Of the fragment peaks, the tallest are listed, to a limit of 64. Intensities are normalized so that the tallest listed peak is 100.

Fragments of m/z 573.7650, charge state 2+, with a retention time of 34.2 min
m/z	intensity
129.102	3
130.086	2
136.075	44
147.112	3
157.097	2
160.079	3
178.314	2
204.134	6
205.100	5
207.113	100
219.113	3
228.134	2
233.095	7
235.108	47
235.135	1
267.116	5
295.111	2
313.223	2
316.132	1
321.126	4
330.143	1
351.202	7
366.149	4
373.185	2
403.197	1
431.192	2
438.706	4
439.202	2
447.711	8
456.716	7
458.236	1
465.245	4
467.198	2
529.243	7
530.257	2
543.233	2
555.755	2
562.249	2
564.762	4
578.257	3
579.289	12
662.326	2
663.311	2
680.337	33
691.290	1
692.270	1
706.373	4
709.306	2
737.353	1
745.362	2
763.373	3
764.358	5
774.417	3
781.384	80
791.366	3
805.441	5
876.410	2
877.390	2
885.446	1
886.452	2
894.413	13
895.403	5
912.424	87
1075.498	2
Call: AYMTTNNFGK
Conf.: almost certain
PTMs: none | Chemical formula: C50H75N13O16S | Theoretical neutral mass: 1145.5175 Da | Precursor error: -1.8 ppm | Explained intensity: 88% | Backbone bonds with an ion: 8 of 9 | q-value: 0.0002 | Neutral mass: 1145.515 Da | Order not shown by the fragments: A1-Y2
Peak annotations: 147.112 = y1, 204.134 = y2, 351.202 = y3, 465.245 = y4, 579.289 = y5, 680.337 = y6, 781.384 = y7, 912.424 = y8, 456.716 = y8++, 235.108 = b2, 366.149 = b3, 467.198 = b4, 129.102 = y1-H2O, 130.086 = y1-NH3, 662.326 = y6-H2O, 663.311 = y6-NH3, 763.373 = y7-H2O, 764.358 = y7-NH3, 894.413 = y8-H2O, 895.403 = y8-NH3, 447.711 = y8-H2O++, 529.243 = y9-H2O++, 207.113 = a2, 439.202 = a4, 564.762 = parent-H2O++, 205.100 = internal-MT-CO, 233.095 = internal-MT, 267.116 = internal-YM-CO, 295.111 = internal-YM, 330.143 = internal-TNN, 431.192 = internal-TTNN, 136.075 = imm. Y

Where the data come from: Species listed for the study: Yarrowia lipolytica and Rhodotorula toruloides. Conditions of this sample: strain: IFO0880; material: cells; method: label-free data-dependent acquisition, Orbitrap Fusion Lumos. Proteins were cut into peptides with trypsin. Note that fragmentation was by HCD.